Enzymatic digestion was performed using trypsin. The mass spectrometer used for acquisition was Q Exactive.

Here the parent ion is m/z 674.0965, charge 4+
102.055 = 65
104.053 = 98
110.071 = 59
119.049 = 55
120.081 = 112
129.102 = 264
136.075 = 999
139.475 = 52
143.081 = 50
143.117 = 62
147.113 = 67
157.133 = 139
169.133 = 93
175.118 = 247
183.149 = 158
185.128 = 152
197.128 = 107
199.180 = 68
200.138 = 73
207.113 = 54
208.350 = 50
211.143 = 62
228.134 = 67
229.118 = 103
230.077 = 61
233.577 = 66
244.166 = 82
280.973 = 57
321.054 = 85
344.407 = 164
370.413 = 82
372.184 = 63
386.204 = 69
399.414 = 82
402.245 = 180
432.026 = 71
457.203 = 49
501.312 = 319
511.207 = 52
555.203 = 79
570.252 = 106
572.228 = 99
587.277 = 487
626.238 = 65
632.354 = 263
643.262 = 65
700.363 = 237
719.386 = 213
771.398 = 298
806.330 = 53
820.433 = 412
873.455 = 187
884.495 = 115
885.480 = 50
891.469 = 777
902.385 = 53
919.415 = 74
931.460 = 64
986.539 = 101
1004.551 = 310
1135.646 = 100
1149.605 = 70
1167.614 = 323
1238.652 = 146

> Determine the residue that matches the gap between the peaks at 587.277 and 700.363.
A gap of 113.086 fits leucine or isoleucine (L/I), residue mass 113.084.

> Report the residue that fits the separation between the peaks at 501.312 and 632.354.
A difference of 131.042 is observed; it matches methionine (M), residue mass 131.040.

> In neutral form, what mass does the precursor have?
The calculation (m/z − 1.00728) × 4 returns 2692.357 Da.

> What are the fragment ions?
102.055 Imm-E; 104.053 Imm-M; 136.075 Imm-Y; 157.133 int LA-CO; 175.118 y(1); 185.128 int LA; 200.138 int NL-CO; 228.134 int NL; 229.118 int LD; 230.077 int DN; 372.184 b(3); 386.204 b(7)++; 402.245 y(3); 501.312 y(4); 570.252 b(5)-NH3; 587.277 b(5); 632.354 y(5); 700.363 b(6); 719.386 y(6); 771.398 b(7); 820.433 y(7); 873.455 y(8)-H2O; 891.469 y(8); 986.539 y(9)-H2O; 1004.551 y(9); 1149.605 y(10)-H2O; 1167.614 y(10); 1238.652 y(11)

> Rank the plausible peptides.
1. KNESQLALDGGDNLAYIATSMVNLR: 99%

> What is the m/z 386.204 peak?
The ion b(7)++ accounts for m/z 386.204: the first 7 residues (KNESQLA), charge 2+.

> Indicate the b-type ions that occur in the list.
b3, b5, b6 and b7.

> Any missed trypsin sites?
missed=1; after K1.